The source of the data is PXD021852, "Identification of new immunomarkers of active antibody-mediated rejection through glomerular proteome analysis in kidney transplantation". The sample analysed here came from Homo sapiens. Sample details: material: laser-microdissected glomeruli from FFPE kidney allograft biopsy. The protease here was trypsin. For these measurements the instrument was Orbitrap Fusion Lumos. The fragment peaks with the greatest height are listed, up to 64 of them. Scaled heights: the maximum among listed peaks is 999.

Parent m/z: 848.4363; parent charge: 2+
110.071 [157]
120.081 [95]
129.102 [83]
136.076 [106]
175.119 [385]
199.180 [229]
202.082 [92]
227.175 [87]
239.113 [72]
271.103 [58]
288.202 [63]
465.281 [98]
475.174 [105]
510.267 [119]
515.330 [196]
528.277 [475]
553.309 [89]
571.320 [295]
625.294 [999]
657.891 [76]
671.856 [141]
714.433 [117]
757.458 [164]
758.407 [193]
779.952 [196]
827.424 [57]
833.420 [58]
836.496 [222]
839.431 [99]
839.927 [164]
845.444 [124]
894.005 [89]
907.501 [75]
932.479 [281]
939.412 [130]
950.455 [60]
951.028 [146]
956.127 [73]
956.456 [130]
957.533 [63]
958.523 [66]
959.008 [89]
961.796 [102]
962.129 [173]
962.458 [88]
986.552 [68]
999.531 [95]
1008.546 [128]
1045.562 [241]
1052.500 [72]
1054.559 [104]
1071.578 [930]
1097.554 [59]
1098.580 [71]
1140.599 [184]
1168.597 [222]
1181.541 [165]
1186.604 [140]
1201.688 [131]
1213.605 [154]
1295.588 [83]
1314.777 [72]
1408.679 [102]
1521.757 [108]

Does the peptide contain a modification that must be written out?
Modified: yes (cyclisation to pyroglutamate on the N-terminus).

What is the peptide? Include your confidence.
(pyro)-QLERDNAELENLIR
How sure: almost certain

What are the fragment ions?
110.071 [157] n/a
120.081 [95] n/a
129.102 [83] n/a
136.076 [106] n/a
175.119 [385] y1
199.180 [229] internal LI-CO
202.082 [92] n/a
227.175 [87] internal LI
239.113 [72] n/a
271.103 [58] n/a
288.202 [63] y2
465.281 [98] n/a
475.174 [105] n/a
510.267 [119] b4
515.330 [196] y4
528.277 [475] n/a
553.309 [89] n/a
571.320 [295] n/a
625.294 [999] b5
657.891 [76] n/a
671.856 [141] y11²⁺
714.433 [117] n/a
757.458 [164] y6
758.407 [193] n/a
779.952 [196] n/a
827.424 [57] n/a
833.420 [58] n/a
836.496 [222] n/a
839.431 [99] precursor-H2O²⁺
839.927 [164] precursor-NH3²⁺
845.444 [124] n/a
894.005 [89] n/a
907.501 [75] n/a
932.479 [281] n/a
939.412 [130] b8
950.455 [60] n/a
951.028 [146] n/a
956.127 [73] n/a
956.456 [130] n/a
957.533 [63] y8
958.523 [66] n/a
959.008 [89] n/a
961.796 [102] n/a
962.129 [173] n/a
962.458 [88] n/a
986.552 [68] n/a
999.531 [95] n/a
1008.546 [128] n/a
1045.562 [241] n/a
1052.500 [72] b9
1054.559 [104] y9-NH3
1071.578 [930] y9
1097.554 [59] n/a
1098.580 [71] n/a
1140.599 [184] n/a
1168.597 [222] y10-H2O
1181.541 [165] b10
1186.604 [140] y10
1201.688 [131] n/a
1213.605 [154] n/a
1295.588 [83] b11
1314.777 [72] n/a
1408.679 [102] b12
1521.757 [108] b13

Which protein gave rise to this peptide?
Keratin, type I cuticular Ha1 (KRT31, Q15323), residues 76 to 89 (other genes whose proteins hold it: 2).

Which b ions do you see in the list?
b4, b5, b8, b9, b10, b11, b12 and b13.